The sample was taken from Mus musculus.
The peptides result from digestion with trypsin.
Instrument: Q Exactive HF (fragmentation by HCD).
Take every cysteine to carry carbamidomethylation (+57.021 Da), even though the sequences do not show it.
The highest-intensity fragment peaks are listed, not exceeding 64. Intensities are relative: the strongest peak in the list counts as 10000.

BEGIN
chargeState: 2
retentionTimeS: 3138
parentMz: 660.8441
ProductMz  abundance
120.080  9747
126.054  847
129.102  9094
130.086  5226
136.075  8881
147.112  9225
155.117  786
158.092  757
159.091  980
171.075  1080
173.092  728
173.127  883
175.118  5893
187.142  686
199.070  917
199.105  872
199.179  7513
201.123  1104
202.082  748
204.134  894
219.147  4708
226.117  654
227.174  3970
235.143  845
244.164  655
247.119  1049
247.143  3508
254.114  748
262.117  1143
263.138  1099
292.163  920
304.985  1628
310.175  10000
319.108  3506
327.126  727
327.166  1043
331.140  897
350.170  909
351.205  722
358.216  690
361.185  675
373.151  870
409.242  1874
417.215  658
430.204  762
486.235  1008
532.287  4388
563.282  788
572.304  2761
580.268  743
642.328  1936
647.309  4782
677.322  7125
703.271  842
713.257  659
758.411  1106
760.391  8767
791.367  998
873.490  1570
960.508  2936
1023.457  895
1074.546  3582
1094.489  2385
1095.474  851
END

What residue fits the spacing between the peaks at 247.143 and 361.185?
Measured gap 114.042 versus residue mass 114.043: a match to asparagine (N).

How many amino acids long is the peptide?
Its length is 12 residues.

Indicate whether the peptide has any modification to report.
Negative.

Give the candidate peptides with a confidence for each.
1. VFNSIIDASAQR [0.99]

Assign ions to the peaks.
175.118 y1, 532.287 y5, 647.309 y6, 760.391 y7, 960.508 y9, 1074.546 y10, 247.143 b2, 361.185 b3, 158.092 y1-NH3, 430.204 b4-H2O, 219.147 a2, 120.080 F immonium

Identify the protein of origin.
Exportin-6 (Xpo6, Q924Z6), residues 702 to 713.

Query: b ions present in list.
b2 and b3.

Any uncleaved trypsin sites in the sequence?
Count: 0.

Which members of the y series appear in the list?
y1, y5, y6, y7, y9 and y10.